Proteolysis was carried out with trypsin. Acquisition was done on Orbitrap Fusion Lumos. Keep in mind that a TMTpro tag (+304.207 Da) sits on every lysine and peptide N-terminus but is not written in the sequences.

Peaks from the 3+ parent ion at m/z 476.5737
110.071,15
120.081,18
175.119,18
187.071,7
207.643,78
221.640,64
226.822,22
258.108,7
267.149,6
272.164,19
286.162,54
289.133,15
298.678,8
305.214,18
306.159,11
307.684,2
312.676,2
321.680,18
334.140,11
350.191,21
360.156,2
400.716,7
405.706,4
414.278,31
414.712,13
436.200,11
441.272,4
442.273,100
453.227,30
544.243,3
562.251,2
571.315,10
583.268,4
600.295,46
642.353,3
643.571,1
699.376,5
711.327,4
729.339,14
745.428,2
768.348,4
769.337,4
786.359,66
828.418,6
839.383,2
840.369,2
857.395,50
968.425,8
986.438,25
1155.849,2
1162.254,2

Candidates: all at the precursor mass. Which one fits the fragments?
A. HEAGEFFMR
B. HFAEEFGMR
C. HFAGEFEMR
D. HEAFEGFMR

Chosen: A (HEAGEFFMR).

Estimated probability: 0.99
Annotated peaks: 110.071 (immonium H), 120.081 (immonium F), 175.119 (y1), 187.071 (internal GE), 221.640 (b1^2), 258.108 (internal EAG), 286.162 (b2^2), 289.133 (y2-17), 305.214 (tag ion), 306.159 (y2), 312.676 (b3-18^2), 321.680 (b3^2), 334.140 (internal GEF), 350.191 (b4^2), 405.706 (b5-18^2), 414.278 (a1), 414.712 (b5^2), 436.200 (y3-17), 442.273 (b1), 453.227 (y3), 571.315 (b2), 583.268 (y4-17), 600.295 (y4), 642.353 (b3), 699.376 (b4), 711.327 (y5-18), 729.339 (y5), 768.348 (y6-18), 769.337 (y6-17), 786.359 (y6), 828.418 (b5), 839.383 (y7-18), 840.369 (y7-17), 857.395 (y7), 968.425 (y8-18), 986.438 (y8)